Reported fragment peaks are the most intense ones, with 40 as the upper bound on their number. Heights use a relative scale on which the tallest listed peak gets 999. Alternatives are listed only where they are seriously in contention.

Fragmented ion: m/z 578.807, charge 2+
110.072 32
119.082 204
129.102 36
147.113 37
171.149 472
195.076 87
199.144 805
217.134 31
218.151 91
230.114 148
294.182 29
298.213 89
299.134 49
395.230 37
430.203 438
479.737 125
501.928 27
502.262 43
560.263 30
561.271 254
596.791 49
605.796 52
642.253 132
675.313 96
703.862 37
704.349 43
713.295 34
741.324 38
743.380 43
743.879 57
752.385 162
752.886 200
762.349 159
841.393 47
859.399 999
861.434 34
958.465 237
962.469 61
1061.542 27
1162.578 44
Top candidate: VVVPSNPMDAK
Match confidence: 99%
Calculated mass: 1155.5958 Da | Bonds covered: 7 of 10 | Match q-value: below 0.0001 | From protein: Pyruvate dehydrogenase (Acetyl-transferring) (Celly_1956, F0RD77) | Location: 145-155 | Taxon: Cellulophaga lytica | Order not fixed by the main ion series: P7-D9
Peaks accounted for:
859.399 → y8
199.144 → b2
171.149 → a2
430.203 → y8^2
561.271 → y5
958.465 → y9
762.349 → y7
642.253 → int(PSNPMD)
479.737 → y9^2
675.313 → y6
218.151 → y2
298.213 → b3
299.134 → int(PSN)
841.393 → y8-18
147.113 → y1
129.102 → y1-18

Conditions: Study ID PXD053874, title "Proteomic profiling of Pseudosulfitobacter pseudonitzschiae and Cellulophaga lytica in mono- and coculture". Species in the dataset: Cellulophaga lytica and Pseudosulfitobacter pseudonitzschiae. The study examines how coculture on agar affects the proteomes of the marine bacteria Pseudosulfitobacter pseudonitzschiae SW and Cellulophaga lytica PlyA2, which interact through microbial hitchhiking. Monocultures of each strain and cocultures were grown on rich marine agar, with four biological replicate plates per condition, and analysed by label-free shotgun proteomics. Sample details: material: cells from agar colonies; medium: RMAR agar (1.2% agar). Protein digestion was performed with trypsin. Data were collected with HCD fragmentation on Orbitrap Exploris 480.